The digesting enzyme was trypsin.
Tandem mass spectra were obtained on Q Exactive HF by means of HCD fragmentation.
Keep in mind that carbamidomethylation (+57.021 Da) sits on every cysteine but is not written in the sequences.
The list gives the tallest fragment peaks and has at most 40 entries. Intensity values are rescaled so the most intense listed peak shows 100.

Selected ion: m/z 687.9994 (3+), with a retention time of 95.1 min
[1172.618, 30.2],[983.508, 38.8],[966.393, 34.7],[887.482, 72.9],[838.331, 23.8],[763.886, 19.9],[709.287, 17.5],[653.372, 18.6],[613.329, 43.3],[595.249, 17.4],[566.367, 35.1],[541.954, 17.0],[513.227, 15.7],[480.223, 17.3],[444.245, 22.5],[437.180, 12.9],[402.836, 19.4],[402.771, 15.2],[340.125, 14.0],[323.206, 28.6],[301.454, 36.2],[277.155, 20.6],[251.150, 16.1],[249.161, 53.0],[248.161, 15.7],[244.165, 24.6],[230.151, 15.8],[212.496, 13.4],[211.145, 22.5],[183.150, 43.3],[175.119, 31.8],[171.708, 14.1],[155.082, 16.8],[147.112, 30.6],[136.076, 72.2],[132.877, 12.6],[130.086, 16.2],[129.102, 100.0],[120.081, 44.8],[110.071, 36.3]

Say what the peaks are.
y1+ +R (175.119) | y4+ +SSM (480.223) | y5+ +D (595.249) | y6+ +N (709.287) | y7+ +E (838.331) | y8+ +Q (966.393) | b5+ (613.329) | b8+ +LQE (983.508)

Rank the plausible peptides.
ERDVILQELQENDSSMR - near certain

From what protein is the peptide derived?
Cytochrome b-c1 complex subunit 1, mitochondrial (UQCRC1, A0A4X1T0P2), residues 172 to 188.

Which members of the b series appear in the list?
b5 and b8.